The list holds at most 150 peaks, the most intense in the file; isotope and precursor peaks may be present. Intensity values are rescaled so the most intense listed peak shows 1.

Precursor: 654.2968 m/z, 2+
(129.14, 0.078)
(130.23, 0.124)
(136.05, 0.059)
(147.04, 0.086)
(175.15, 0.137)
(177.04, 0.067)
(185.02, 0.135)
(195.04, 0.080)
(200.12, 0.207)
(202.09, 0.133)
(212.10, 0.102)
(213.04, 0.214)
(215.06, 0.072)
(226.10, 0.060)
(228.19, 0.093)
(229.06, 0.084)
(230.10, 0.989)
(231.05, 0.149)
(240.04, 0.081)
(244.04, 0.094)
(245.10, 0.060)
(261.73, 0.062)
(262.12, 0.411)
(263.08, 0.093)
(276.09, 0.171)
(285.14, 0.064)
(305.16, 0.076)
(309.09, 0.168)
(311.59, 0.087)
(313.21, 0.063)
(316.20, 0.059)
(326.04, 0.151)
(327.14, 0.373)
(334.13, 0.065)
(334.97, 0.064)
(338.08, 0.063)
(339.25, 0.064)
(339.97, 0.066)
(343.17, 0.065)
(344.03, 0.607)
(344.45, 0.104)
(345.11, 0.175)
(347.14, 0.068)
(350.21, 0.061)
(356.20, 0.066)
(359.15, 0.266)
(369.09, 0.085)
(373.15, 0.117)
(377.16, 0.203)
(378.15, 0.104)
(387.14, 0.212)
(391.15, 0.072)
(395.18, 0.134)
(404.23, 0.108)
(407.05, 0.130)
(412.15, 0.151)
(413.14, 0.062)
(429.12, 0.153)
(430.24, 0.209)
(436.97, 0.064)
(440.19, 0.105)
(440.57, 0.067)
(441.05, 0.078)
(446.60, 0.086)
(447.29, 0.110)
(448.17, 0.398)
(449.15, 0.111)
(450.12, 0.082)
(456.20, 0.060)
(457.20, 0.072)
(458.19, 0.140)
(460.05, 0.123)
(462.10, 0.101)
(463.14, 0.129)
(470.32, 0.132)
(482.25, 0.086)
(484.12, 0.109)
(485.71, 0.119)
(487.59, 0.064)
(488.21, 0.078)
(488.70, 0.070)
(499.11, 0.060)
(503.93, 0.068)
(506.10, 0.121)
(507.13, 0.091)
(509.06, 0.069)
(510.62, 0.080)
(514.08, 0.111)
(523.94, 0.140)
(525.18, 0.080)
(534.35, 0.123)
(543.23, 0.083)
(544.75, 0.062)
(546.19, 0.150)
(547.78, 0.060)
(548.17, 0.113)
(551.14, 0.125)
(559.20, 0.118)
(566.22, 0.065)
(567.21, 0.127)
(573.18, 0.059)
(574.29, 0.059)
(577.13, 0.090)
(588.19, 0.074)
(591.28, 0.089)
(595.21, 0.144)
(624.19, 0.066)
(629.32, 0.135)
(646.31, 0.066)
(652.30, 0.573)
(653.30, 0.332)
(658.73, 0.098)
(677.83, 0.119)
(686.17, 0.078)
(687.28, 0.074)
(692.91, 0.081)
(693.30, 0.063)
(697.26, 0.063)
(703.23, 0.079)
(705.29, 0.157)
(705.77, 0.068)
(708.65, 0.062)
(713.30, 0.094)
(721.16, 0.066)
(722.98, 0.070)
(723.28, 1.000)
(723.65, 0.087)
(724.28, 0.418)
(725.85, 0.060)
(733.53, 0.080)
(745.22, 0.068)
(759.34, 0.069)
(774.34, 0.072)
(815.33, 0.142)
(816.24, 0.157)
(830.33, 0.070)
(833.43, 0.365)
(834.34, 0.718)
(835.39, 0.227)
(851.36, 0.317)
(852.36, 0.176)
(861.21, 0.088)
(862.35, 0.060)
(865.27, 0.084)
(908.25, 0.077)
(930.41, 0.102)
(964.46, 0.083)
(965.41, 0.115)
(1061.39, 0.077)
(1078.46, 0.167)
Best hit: DNNIQAGFADDK, confident, 99%
Formula: C54H82N16O22 | Theoretical neutral mass: 1306.5790 Da | Precursor error: +0.1 ppm | Matched intensity: 37% | Bond coverage: 9 of 11 | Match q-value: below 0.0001 | From protein: Hemolysin-type calcium-binding region (Tery_2055, Q113M8) | Protein positions: 440-451 | Taxon: Trichodesmium erythraeum | Neutral mass: 1306.579 Da | Order taken from the database: D1-N2, A6-G7
Peak labels: 147.04 y1, 262.12 y2, 377.16 y3, 448.17 y4, 595.21 y5, 723.28 y7, 851.36 y8, 964.46 y9, 1078.46 y10, 230.10 b2, 344.03 b3, 457.20 b4, 713.30 b7, 129.14 y1-H2O, 359.15 y3-H2O, 705.29 y7-H2O, 834.34 y8-NH3, 212.10 b2-H2O, 213.04 b2-NH3, 326.04 b3-H2O, 440.19 b4-NH3, 567.21 b5-H2O, 202.09 a2, 327.14 y6++ or b3-NH3, 449.15 y4 isotope, 835.39 y8-NH3 isotope, 852.36 y8 isotope

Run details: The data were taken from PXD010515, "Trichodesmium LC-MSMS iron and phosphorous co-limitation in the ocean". Source organism: Trichodesmium erythraeum IMS101. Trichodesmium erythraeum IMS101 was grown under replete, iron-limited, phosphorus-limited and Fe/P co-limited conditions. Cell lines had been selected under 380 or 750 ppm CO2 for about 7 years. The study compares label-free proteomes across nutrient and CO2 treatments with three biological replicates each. Digest: trypsin. Data acquired on Orbitrap Fusion. Fragments were measured at unit resolution, so match them within 0.5 m/z.